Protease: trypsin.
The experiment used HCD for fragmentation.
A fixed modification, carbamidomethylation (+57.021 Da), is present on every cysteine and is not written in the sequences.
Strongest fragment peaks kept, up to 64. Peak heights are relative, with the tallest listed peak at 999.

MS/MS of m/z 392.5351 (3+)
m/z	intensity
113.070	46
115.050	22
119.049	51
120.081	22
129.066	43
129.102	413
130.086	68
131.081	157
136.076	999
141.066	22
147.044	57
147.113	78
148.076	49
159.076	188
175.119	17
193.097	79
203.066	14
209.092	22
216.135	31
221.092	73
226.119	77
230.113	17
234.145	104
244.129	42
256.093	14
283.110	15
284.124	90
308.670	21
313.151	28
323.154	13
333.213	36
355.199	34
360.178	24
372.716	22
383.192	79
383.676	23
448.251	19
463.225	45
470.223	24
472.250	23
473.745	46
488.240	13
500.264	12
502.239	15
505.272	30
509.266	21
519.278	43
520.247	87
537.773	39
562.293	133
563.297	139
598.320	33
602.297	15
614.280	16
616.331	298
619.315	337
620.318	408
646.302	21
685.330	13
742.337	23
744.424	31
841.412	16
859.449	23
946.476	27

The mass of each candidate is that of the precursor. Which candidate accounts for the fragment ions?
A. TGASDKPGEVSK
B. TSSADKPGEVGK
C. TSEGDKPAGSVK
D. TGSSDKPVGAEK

TGASDKPGEVSK, listed as A.

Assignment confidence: 99%
Assigned peaks: 129.102: y1-H2O, 130.086: y1-NH3, 131.081: a2, 141.066: b2-H2O, 147.113: y1, 159.076: b2, 216.135: y2-H2O, 230.113: b3, 234.145: y2, 284.124: internal PGE, 308.670: y6++, 333.213: y3, 372.716: y7++, 383.192: internal PGEV, 470.223: internal PGEVS, 473.745: y9++, 500.264: y10-H2O++, 509.266: y10++, 519.278: y5, 537.773: y11++, 598.320: y6-H2O, 616.331: y6, 744.424: y7, 859.449: y8, 946.476: y9